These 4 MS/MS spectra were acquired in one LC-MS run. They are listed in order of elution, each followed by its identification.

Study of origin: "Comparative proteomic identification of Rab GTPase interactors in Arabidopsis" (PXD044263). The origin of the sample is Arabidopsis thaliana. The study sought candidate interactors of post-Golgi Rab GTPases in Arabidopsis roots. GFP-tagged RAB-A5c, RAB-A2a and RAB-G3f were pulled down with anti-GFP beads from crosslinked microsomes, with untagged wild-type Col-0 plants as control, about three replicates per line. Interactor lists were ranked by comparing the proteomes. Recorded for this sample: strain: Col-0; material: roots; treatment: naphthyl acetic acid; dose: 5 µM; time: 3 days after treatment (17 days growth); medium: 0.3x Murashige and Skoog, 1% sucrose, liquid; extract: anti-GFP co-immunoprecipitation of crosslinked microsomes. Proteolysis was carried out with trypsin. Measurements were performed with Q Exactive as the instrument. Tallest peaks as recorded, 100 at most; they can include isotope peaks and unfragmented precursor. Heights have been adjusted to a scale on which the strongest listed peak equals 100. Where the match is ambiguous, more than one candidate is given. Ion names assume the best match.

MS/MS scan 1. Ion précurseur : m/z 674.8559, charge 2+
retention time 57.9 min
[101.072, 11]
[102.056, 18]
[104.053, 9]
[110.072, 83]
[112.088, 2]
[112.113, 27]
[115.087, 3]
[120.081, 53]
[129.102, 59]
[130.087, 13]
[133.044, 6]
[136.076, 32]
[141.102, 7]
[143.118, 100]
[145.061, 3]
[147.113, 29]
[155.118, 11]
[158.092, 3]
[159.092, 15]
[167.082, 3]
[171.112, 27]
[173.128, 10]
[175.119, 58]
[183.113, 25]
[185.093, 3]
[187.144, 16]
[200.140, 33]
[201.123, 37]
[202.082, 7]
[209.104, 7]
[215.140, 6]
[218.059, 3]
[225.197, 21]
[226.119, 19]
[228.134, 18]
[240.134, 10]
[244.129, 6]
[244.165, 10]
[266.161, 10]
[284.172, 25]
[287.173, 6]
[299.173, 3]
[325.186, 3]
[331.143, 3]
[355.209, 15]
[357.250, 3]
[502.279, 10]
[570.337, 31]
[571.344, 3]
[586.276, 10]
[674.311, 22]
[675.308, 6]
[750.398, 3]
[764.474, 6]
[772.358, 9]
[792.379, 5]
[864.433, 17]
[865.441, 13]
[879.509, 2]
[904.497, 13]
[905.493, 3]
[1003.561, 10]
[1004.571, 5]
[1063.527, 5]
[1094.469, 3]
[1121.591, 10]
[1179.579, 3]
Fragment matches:
147.113	y1 +K
284.172	y2 +H
355.209	y3 +A
502.279	y4 +F
750.398	y6 +TF
864.433	y7 +N
171.112	b2 +GL
129.102	y1-H2O
130.087	y1-NH3
266.161	y2-H2O
240.134	b3-H2O
143.118	a2
202.082	SGG internal
228.134	GGI internal
110.072	imm. H
120.081	imm. F
865.441	y7 isotope
Hits:
1. GLSGGINTFFAHK (confidence 0.99)
Modifications: none
Elemental formula: C62H93N17O17
Error: +2.8 ppm
Explained intensity: 47%
Measured neutral mass: 1347.697 Da
Residues whose order the peaks leave open: G1-L2, S3-I6, T8-F9

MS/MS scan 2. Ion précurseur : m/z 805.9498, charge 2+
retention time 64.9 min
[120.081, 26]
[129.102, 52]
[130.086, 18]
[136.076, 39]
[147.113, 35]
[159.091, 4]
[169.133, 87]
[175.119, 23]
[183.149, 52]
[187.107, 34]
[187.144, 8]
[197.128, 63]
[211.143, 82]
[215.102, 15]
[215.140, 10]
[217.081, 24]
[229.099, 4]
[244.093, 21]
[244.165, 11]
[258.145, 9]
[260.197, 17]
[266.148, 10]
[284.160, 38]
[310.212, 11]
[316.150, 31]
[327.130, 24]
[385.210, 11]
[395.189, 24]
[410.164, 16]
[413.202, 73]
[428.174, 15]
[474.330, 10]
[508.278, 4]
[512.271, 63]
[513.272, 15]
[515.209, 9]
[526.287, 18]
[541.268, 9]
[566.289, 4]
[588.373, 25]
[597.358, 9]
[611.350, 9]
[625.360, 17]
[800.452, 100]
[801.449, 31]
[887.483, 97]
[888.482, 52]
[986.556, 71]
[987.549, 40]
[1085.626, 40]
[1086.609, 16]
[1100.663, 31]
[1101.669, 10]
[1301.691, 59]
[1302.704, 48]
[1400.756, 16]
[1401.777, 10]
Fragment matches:
147.113	y1 +K
260.197	y2 +L
474.330	y4 +TL
588.373	y5 +N
800.452	y7 +PD
887.483	y8 +S
986.556	y9 +V
1085.626	y10 +V
1301.691	y12 +SE
1400.756	y13 +V
211.143	b2 +IP
310.212	b3 +V
526.287	b5 +SE
625.360	b6 +V
129.102	y1-H2O
130.086	y1-NH3
508.278	b5-H2O
183.149	a2
597.358	a6
169.133	PV-CO internal
187.107	VS internal
187.144	TL-CO internal
197.128	PV internal
215.140	TL internal
217.081	SE internal
266.148	PVS-H2O internal
284.160	PVS internal
316.150	VSE internal
327.130	PDN internal
413.202	PVSE internal
512.271	PVSEV internal
513.272	PVSEV internal isotope
801.449	y7 isotope
888.482	y8 isotope
1302.704	y12 isotope
Hits:
1. IPVSEVVSPDNTLLK (confidence 0.99)
Modifications: none
Elemental formula: C72H123N17O24
Error: -4.7 ppm
Explained intensity: 79%
Measured neutral mass: 1609.885 Da
Residues whose order the peaks leave open: I1-P2, S4-E5, P9-D10, T12-L13

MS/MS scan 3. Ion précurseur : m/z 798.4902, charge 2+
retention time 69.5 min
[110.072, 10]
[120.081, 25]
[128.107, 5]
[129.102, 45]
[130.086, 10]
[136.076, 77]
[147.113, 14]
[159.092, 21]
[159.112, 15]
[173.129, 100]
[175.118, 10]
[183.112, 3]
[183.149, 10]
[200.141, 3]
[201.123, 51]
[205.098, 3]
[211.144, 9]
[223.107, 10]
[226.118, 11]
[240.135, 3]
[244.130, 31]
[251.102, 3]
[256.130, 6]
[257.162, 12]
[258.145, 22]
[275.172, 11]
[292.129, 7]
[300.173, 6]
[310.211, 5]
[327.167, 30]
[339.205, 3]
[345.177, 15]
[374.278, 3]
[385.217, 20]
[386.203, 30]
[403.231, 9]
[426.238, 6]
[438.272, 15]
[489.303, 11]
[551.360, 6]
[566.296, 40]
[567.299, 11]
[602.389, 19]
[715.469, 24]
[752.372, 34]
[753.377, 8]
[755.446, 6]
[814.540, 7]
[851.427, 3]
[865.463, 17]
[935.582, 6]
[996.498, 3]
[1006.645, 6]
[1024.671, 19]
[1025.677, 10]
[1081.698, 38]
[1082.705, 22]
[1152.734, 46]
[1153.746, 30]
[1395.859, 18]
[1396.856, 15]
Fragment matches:
147.113	y1 +K
374.278	y3 +KV
489.303	y4 +D
602.389	y5 +L
715.469	y6 +I
814.540	y7 +V
1024.671	y9 +PL
1081.698	y10 +G
1152.734	y11 +A
1395.859	y14 +SGV
201.123	b2 +TV
345.177	b4 +SG
129.102	y1-H2O
130.086	y1-NH3
183.112	b2-H2O
327.167	b4-H2O
426.238	b5-H2O
173.129	a2
183.149	PL-CO internal
211.144	PL internal
226.118	AGP internal
244.130	DK internal
310.211	PLV internal
339.205	AGPL internal
1025.677	y9 isotope
1082.705	y10 isotope
1153.746	y11 isotope
1396.856	y14 isotope
Hits:
1. TVSGVAGPLVILDKVK (confidence 0.95)
2. TVGSVAGPLVILDKVK (confidence 0.05)
The peaks leave doubt about the order of one residue pair.
Modifications: none
Elemental formula: C73H130N18O21
Error: +0.0 ppm
Explained intensity: 57%
Measured neutral mass: 1594.966 Da
Residues whose order the peaks leave open: T1-V2, S3-G4, P8-L9, K14-V15

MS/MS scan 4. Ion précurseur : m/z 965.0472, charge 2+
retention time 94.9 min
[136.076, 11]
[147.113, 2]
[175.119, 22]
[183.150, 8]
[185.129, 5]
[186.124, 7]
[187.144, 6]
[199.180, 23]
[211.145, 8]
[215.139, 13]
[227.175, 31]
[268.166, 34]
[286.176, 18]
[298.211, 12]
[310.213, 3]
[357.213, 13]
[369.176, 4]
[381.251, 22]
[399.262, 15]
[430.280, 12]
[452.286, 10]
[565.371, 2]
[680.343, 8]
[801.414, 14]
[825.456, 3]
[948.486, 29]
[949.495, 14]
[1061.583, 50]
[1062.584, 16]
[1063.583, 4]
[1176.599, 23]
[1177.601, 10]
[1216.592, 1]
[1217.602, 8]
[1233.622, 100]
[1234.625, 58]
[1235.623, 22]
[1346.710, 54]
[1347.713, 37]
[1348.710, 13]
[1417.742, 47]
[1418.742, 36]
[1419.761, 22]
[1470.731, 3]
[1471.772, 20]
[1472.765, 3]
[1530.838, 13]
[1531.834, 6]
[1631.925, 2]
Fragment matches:
175.119	y1 +R
430.280	y4 +ALA
801.414	y7 +QNE
948.486	y8 +F
1061.583	y9 +L
1176.599	y10 +D
1233.622	y11 +G
1346.710	y12 +L
1417.742	y13 +A
1530.838	y14 +L
227.175	b2 +LL
298.211	b3 +A
399.262	b4 +T
1216.592	y11-NH3
381.251	b4-H2O
565.371	b6-H2O
199.180	a2
185.129	LA internal
187.144	TL-CO internal
215.139	TL internal
268.166	LAT-H2O internal
286.176	LAT internal
357.213	ATLA internal
949.495	y8 isotope
1062.584	y9 isotope
1063.583	y9 2nd isotope
1177.601	y10 isotope
1234.625	y11 isotope
1235.623	y11 2nd isotope
1347.713	y12 isotope
1348.710	y12 2nd isotope
1418.742	y13 isotope
1531.834	y14 isotope
Hits:
1. LLATLALGDLFQNEALAR (confidence 0.99)
Modifications: none
Elemental formula: C87H145N23O26
Error: +3.5 ppm
Explained intensity: 86%
Measured neutral mass: 1928.080 Da
Residues whose order the peaks leave open: Q12-E14, A15-A17